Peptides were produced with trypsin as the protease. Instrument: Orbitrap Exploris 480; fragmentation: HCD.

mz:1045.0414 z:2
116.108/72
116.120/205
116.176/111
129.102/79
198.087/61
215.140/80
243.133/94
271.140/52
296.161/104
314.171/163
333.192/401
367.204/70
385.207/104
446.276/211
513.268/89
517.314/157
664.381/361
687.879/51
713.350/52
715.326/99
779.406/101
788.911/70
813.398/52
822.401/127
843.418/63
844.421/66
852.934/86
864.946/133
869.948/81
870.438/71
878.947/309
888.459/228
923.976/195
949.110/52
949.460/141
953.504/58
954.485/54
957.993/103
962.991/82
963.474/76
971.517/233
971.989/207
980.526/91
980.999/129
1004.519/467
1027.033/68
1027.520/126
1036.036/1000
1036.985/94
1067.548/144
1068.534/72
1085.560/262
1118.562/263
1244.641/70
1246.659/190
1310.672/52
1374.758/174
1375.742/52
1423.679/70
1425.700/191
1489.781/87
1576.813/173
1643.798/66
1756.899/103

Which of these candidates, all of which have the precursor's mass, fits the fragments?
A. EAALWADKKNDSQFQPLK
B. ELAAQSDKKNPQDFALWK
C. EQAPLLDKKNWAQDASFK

Answer: B, ELAAQSDKKNPQDFALWK.

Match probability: 99%
Assignments: y1-H2O (129.102), a2 (215.140), b2 (243.133), AAQ internal (271.140), b3-H2O (296.161), b3 (314.171), y2 (333.192), b4 (385.207), y3 (446.276), b5 (513.268), y4 (517.314), y5 (664.381), y11²⁺ (687.879), b13²⁺ (713.350), b7 (715.326), y6 (779.406), y13²⁺ (788.911), b15-H2O²⁺ (813.398), b15²⁺ (822.401), b8 (843.418), y14-NH3²⁺ (844.421), y14²⁺ (852.934), b16-H2O²⁺ (869.948), b16-NH3²⁺ (870.438), b16²⁺ (878.947), y15²⁺ (888.459), y16²⁺ (923.976), b9-H2O (953.504), b9-NH3 (954.485), b17-NH3²⁺ (963.474), b9 (971.517), b17²⁺ (971.989), y17²⁺ (980.526), y8 (1004.519), precursor-H2O²⁺ (1036.036), b10-H2O (1067.548), b10-NH3 (1068.534), b10 (1085.560), y9 (1118.562), y10 (1246.659), b12 (1310.672), y11 (1374.758), b13 (1425.700), y12 (1489.781), y13 (1576.813), b15 (1643.798), b16 (1756.899)